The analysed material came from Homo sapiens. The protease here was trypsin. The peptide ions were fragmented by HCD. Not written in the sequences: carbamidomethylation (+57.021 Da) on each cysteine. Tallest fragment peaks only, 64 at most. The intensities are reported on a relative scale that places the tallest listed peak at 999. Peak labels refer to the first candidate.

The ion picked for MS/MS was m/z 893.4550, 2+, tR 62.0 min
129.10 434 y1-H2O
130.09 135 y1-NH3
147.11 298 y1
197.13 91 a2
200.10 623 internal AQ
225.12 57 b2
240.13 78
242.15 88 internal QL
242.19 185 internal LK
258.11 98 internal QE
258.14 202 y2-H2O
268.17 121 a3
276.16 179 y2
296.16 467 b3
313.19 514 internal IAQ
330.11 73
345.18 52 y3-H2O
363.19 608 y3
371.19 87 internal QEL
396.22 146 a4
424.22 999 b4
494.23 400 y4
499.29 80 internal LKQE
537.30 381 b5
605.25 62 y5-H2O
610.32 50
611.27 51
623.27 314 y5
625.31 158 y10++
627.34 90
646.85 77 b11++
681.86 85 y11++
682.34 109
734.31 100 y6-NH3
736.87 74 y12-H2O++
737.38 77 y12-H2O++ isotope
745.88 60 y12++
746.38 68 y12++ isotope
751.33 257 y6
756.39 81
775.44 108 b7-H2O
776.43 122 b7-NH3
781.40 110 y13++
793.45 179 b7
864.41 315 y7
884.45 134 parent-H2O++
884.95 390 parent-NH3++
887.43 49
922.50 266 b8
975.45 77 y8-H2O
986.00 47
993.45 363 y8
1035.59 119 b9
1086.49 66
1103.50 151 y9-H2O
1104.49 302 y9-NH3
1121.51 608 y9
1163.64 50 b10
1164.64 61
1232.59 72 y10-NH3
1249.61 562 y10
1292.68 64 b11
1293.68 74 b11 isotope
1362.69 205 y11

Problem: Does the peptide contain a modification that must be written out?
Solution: Reportable modification: yes; cyclisation to pyroglutamate on the N-terminus.

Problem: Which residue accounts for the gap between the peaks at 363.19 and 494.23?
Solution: The separation is 131.04, consistent with methionine (M) at residue mass 131.04.

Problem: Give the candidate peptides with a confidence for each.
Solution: (pyro)-QIAQLKQELQEMSEK
Posterior probability: 99%
Competing matches: none

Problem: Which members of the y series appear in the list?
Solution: y1, y2, y3, y4, y5, y6, y7, y8, y9, y10, y11, y12 and y13.

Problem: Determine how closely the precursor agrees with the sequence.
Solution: Since the calculated m/z is 893.4562, the error works out to -1.3 ppm.